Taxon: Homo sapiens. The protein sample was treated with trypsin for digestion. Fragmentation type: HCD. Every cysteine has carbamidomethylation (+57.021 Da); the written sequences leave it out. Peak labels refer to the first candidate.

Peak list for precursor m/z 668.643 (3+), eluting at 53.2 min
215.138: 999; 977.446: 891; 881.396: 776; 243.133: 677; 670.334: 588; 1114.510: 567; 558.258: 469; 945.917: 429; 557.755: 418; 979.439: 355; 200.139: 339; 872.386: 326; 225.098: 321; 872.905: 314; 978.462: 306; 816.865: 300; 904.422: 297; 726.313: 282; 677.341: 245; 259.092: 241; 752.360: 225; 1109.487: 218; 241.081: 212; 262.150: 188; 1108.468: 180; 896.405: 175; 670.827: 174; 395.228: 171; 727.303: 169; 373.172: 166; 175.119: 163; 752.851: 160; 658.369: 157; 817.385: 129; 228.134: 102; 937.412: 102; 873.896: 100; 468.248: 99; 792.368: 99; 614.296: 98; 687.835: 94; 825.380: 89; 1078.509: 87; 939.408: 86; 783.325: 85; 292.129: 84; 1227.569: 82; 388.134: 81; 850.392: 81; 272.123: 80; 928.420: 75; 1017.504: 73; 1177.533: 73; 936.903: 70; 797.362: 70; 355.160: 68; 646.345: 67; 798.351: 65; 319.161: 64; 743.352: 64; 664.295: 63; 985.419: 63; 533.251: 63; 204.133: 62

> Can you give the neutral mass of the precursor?
The m/z less the proton mass (1.00728), all multiplied by 3, is 2002.907 Da.

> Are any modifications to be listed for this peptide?
No modifications to list.

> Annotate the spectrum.
175.119 [y1 +R], 677.341 [y5], 792.368 [y6 +D], 977.446 [y8 +GQ], 1114.510 [y9 +H], 557.755 [y9(2+)], 1227.569 [y10 +I], 614.296 [y10(2+)], 687.835 [y11(2+) +F], 752.360 [y12(2+) +E], 816.865 [y13(2+) +E], 881.396 [y14(2+) +E], 945.917 [y15(2+) +E], 243.133 [b2 +IE], 664.295 [b11(2+)], 743.352 [y12-H2O(2+)], 872.386 [y14-H2O(2+)], 936.903 [y15-H2O(2+)], 937.412 [y15-NH3(2+)], 215.138 [a2], 241.081 [internal EE-H2O], 259.092 [internal EE], 388.134 [internal EEE], 558.258 [y9(2+) iso1]

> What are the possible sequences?
IEEEEFIHGQDTCLQR
How sure: confident, 99%

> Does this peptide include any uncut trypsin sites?
The peptide contains none.

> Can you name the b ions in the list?
b2 and b11.